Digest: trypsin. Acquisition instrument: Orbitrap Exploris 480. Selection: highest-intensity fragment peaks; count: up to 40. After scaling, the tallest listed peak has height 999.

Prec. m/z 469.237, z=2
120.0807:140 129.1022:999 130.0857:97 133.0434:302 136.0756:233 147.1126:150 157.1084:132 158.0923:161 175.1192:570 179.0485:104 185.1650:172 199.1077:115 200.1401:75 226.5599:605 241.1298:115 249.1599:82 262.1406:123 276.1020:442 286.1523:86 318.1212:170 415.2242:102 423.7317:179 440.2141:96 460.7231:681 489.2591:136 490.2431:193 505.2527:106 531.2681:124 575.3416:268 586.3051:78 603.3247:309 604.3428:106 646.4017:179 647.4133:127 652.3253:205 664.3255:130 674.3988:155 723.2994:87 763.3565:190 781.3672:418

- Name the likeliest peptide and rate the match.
    REFGIC(+57.02)R 0.99

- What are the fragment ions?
  175.12 = y1, 505.25 = y4, 652.33 = y5, 781.37 = y6, 286.15 = b2, 490.24 = b4, 603.32 = b5, 763.36 = b6, 157.11 = y1-H2O, 158.09 = y1-NH3, 318.12 = y2-NH3, 586.31 = b5-NH3, 460.72 = parent-NH3++, 120.08 = immonium F, 133.04 = immonium C(cam)

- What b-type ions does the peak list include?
  b2, b4, b5 and b6.

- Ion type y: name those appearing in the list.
  y1, y4, y5 and y6.

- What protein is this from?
  Small ribosomal subunit protein uS14 (rpsZ, A0ABX5QRK6), residues 35 to 41.

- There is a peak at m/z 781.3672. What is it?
  The ion y6 accounts for m/z 781.3672: the last 6 residues (EFGICR), charge 1+.